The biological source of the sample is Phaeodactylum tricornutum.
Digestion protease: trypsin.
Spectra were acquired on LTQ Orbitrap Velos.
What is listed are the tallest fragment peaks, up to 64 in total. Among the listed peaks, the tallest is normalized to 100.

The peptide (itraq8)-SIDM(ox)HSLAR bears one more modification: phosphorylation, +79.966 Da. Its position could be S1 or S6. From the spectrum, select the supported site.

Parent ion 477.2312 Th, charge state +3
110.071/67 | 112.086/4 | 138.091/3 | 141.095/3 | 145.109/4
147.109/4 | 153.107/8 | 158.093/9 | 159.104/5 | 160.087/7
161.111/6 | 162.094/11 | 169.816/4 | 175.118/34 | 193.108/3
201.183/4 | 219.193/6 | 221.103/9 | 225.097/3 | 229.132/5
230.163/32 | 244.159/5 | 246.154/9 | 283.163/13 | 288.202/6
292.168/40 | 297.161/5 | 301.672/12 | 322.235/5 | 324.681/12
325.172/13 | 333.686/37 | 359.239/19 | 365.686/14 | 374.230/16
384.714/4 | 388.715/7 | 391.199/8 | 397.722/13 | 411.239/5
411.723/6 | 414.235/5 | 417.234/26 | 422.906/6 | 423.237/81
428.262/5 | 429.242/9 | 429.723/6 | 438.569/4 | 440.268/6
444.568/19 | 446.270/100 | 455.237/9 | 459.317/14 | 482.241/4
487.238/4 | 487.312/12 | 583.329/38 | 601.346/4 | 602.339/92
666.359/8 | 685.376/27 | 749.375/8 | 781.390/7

S1 accounts for y5++ at 292.168, y4 at 446.270 and y5 at 583.329, which S6 cannot do. So it is S1: (itraq8)-S(ph)IDM(ox)HSLAR.

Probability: 0.99
Ions assigned: 175.12 [y1], 246.15 [y2], 359.24 [y3], 446.27 [y4], 583.33 [y5], 292.17 [y5++], 365.69 [y6++], 158.09 [y1-NH3], 428.26 [y4-H2O], 429.24 [y4-NH3], 283.16 [y5-H2O++], 333.69 [y6-CH4SO++], 781.39 [y7-CH4SO], 487.31 [b2-H3PO4], 602.34 [b3-H3PO4], 749.38 [b4-H3PO4], 487.24 [b6-H3PO4++], 444.57 [p-H3PO4+++], 225.10 [internal HS], 110.07 [imm. H], 112.09 [imm. R-NH3]